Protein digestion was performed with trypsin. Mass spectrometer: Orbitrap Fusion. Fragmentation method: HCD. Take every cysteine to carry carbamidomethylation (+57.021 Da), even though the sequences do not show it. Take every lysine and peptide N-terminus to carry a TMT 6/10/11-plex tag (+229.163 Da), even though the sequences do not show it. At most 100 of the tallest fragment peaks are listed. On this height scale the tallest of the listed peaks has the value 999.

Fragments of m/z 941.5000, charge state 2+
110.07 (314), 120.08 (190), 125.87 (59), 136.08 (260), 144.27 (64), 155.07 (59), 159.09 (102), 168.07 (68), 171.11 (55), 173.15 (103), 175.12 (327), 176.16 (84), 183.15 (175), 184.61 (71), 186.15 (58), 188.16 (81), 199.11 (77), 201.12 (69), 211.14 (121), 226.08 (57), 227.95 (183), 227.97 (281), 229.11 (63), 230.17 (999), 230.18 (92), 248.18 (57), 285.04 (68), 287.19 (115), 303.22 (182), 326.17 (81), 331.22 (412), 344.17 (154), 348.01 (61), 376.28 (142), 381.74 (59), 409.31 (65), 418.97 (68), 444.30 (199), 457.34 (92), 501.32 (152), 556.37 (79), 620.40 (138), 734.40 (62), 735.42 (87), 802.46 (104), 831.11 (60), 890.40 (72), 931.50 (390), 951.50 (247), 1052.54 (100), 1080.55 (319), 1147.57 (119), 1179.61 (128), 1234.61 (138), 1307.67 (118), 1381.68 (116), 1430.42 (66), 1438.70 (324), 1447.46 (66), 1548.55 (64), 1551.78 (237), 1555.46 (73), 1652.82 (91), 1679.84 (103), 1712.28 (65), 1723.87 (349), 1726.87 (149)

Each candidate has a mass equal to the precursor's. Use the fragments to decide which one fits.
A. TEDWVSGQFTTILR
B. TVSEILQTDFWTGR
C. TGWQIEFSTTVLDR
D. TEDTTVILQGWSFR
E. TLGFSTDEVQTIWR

Selected: E, TLGFSTDEVQTIWR. Compare the matched b and y ions: 3 for A, 3 for B, 3 for C, 3 for D and 16 for E.

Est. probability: 99%
Peak assignments: imm. F at 120.08, imm. W at 159.09, internal-LG at 171.11, y1 at 175.12, tag ion at 230.17, a1 at 303.22, b1 at 331.22, y2-NH3 at 344.17, b2 at 444.30, b3 at 501.32, b5 at 735.42, y6 at 802.46, y7 at 931.50, b7 at 951.50, a8 at 1052.54, b8 at 1080.55, y9 at 1147.57, b9 at 1179.61, y10 at 1234.61, b10 at 1307.67, y11 at 1381.68, y12 at 1438.70, y13 at 1551.78